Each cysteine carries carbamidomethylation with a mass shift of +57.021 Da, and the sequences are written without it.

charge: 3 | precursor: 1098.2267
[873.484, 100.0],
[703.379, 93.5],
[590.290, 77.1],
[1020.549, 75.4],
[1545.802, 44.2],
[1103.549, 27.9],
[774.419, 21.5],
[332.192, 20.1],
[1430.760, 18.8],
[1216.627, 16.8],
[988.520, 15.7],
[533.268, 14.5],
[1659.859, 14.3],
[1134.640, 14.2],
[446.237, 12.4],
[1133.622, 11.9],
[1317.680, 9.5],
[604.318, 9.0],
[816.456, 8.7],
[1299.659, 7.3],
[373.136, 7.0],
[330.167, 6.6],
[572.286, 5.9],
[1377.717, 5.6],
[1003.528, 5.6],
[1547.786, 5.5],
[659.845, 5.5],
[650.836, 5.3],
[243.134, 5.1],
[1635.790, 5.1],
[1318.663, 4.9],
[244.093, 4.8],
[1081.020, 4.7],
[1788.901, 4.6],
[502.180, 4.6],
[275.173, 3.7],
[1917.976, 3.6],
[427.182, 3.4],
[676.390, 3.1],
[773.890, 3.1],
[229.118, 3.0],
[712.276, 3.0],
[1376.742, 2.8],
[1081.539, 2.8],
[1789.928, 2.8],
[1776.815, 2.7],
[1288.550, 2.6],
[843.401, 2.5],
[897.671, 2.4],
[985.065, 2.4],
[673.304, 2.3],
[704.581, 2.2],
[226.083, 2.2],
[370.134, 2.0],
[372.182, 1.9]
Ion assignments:
275.17 y3
332.19 y4
446.24 y5
533.27 y6
590.29 y7
816.46 y9
1020.55 y11
1133.62 y12
604.32 b5
703.38 b6
774.42 b7
873.48 b8
988.52 b9
1103.55 b10
1216.63 b11
1317.68 b12
1430.76 b13
1545.80 b14
572.29 y7-H2O
1003.53 y11-NH3
1299.66 b12-H2O
650.84 b12-NH3++
226.08 int. EN-H2O
229.12 int. DL
243.13 int. IE
244.09 int. EN
330.17 int. DLT
373.14 int. EEN
502.18 int. EENE
Candidate sequences:
#1 RYGNLVAVDDLTLDIEENEIFGLLGSNGAGK | firm, 99%
Theoretical neutral mass: 3291.6623 Da; Error: -1.2 ppm; Bonds covered: 18 of 30; Species: Nitrososphaera viennensis; Residues whose order the peaks leave open: R1-L5, I15-E19, F21-G22, A29-K31

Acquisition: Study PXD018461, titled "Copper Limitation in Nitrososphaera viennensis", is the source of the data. The sample derives from Nitrososphaera viennensis EN76. The peptides result from digestion with trypsin. Instrument = Q Exactive Plus. Fragment peaks have been charge-reduced to 1+ wherever their charge could be determined.